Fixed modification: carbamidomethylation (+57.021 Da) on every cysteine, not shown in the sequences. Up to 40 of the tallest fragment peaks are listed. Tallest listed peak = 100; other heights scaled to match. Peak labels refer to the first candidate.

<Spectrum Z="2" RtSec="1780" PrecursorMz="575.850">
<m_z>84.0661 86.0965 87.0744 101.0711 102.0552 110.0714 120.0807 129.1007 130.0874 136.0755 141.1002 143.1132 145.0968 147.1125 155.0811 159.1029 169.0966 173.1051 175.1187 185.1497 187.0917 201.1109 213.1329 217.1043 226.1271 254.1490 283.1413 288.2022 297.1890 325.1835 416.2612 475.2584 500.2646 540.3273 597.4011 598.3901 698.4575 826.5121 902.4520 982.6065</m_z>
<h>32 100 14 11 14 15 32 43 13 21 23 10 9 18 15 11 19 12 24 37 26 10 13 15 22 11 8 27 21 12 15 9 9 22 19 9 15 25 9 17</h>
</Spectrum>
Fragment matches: 175.1187 is y1, 597.4011 is y5, 698.4575 is y6, 826.5121 is y7, 982.6065 is y9, 540.3273 is y10 2+, 169.0966 is b2, 325.1835 is b4, 141.1002 is a2, 297.1890 is a4, 254.1490 is internal PGV, 86.0965 is imm. L/I, 101.0711 is imm. Q
ID: APGVQTPIIVR
Confidence: secure, 99%
Mods: none
Calculated mass: 1149.6870 Da
Intensity explained: 40%
Cleavages seen: 6 of 10
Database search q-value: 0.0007
Order not fixed by the main ion series: G3-V4, P7-V10

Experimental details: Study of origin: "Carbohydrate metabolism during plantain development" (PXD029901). The biological material was derived from Musa AAB Group. Protein digestion was performed with trypsin. Instrument | Q Exactive.